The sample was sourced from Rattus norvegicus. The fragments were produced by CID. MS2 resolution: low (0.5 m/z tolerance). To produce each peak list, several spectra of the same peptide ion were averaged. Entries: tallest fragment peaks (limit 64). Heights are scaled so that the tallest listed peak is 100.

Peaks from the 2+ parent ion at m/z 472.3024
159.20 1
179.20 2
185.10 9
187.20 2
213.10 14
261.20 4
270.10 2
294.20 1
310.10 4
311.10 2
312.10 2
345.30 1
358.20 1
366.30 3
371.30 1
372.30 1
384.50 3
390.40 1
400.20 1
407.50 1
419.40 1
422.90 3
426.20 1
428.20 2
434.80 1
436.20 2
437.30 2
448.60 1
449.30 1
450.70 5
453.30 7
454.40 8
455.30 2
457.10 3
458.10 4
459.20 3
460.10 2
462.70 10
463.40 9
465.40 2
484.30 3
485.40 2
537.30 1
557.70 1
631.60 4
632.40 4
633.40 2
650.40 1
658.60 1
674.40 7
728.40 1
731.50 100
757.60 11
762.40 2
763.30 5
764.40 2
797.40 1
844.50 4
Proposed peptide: VLGPAVIFK (0.99)
PTMs: none; Bonds covered: 3 of 8; Protein: Receptor-type tyrosine-protein phosphatase N2 (Ptprn2, Q63475); Taxon: Rattus norvegicus; Order not fixed by the main ion series: P4-K9
Ion assignments: a2 (185.10); b2 (213.10); b3 (270.10); y7^2+ (366.30); y8^2+ (422.90); prec-18^2+ (463.40); b7-18 (632.40); b7-18 isotope (633.40); y6 (674.40); y7 (731.50); y8 (844.50)